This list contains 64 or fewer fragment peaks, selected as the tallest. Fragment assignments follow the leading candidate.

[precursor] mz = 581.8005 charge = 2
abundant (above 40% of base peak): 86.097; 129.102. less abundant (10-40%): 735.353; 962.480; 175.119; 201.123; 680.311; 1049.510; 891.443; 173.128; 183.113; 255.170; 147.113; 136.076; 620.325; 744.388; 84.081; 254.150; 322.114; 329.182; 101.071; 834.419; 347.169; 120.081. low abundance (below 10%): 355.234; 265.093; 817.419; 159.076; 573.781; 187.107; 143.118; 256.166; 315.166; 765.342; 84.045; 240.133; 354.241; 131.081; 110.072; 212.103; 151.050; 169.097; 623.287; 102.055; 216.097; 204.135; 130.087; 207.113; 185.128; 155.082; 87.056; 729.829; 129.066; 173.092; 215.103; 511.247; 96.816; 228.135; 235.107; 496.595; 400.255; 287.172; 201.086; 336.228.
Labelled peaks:
m/z 147.113: y1 +K
m/z 620.325: y6
m/z 735.353: y7 +D
m/z 834.419: y8 +V
m/z 891.443: y9 +G
m/z 962.480: y10 +A
m/z 1049.510: y11 +S
m/z 201.123: b2 +IS
m/z 329.182: b4 +AG
m/z 129.102: y1-H2O
m/z 130.087: y1-NH3
m/z 183.113: b2-H2O
m/z 254.150: b3-H2O
m/z 173.128: a2
m/z 101.071: int. AG-CO
m/z 129.066: int. AG
m/z 131.081: int. SA-CO
m/z 159.076: int. SA
m/z 185.128: int. LA
m/z 187.107: int. VD-CO
m/z 215.103: int. VD
m/z 216.097: int. SAG
m/z 228.135: int. AGV
m/z 315.166: int. SAGV
m/z 84.081: immonium K-NH3
m/z 86.097: immonium L/I
Best hit: ISAGVDSSDLAK (prob. 99%)
Modified residues: none
Elemental formula: C48H83N13O20
Monoisotopic mass: 1161.5877 Da
Precursor mass error: -1.1 ppm
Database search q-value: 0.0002
Neutral mass: 1161.586 Da
Residues the ladder does not order: S7-A11

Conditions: Experimental condition: organism: Synechococcus; treatment: uninfected. Protease for the digest: trypsin. The instrument in this experiment was Q Exactive; ions were fragmented by HCD.